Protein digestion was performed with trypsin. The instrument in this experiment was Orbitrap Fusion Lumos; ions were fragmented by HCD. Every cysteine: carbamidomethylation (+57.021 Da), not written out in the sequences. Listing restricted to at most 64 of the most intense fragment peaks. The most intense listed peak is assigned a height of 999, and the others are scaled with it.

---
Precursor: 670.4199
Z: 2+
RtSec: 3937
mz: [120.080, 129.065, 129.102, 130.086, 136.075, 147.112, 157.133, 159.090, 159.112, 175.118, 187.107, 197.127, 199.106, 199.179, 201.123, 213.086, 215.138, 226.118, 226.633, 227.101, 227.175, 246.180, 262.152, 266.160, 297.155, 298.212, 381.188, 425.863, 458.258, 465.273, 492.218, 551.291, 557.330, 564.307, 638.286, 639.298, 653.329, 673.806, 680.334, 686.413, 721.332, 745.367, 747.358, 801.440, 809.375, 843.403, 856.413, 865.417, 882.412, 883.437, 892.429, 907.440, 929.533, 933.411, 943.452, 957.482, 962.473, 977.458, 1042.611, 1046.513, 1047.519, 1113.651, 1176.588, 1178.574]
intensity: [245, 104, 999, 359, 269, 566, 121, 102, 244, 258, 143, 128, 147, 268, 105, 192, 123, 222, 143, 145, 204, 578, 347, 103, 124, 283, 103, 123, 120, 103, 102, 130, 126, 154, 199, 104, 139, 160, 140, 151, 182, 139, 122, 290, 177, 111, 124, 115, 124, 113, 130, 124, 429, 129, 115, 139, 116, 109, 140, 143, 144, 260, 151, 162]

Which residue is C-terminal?
R, that is, arginine.

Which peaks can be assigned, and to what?
175.118 (y1); 686.413 (y6); 801.440 (y7); 929.533 (y8); 465.273 (y8²⁺); 1042.611 (y9); 1113.651 (y10); 557.330 (y10²⁺); 227.175 (b2); 298.212 (b3); 199.179 (a2)

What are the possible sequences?
#1 IIAIKDLEVVAR [0.99]

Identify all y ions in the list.
y1, y6, y7, y8, y9 and y10.

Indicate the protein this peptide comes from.
Excitatory amino acid transporter 2 (Slc1a2, P43006), residues 299 to 310 (other genes whose proteins hold it: 1).

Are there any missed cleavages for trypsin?
1; cleavage was missed after K5.

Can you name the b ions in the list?
b2 and b3.